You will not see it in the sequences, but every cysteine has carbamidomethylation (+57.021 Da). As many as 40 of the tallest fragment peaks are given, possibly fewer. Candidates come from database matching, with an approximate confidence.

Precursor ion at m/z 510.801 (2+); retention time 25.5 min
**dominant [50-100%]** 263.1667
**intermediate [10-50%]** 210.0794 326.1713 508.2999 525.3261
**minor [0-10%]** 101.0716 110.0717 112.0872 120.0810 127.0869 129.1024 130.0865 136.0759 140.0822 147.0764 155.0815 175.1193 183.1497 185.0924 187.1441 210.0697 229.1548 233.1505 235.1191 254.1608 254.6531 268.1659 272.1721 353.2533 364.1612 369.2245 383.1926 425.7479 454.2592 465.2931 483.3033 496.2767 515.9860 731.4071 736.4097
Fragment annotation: 175.12 -> y(1) | 272.17 -> y(2) | 525.33 -> y(4) | 263.17 -> y(4)++ | 425.75 -> y(7)++ | 454.26 -> y(8)++ | 268.17 -> b(3) | 496.28 -> b(5) | 254.16 -> y(2)-H2O | 508.30 -> y(4)-NH3 | 254.65 -> y(4)-NH3++ | 736.41 -> y(6)-NH3 | 127.09 -> internal GP-CO | 155.08 -> internal GP | 326.17 -> internal PLD | 383.19 -> internal GPLD | 112.09 -> immonium R-NH3
Peptide: LGPLDPRPR (0.98)
Chemical formula: C45H77N15O12 | Bonds covered: 6 of 8 | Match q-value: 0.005

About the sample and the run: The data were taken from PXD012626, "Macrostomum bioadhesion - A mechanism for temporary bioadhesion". Organism(s): Macrostomum lignano. Sample details: strain: DV1. Proteins were subjected to digestion with trypsin. The instrument was Q Exactive, and the fragmentation method was HCD.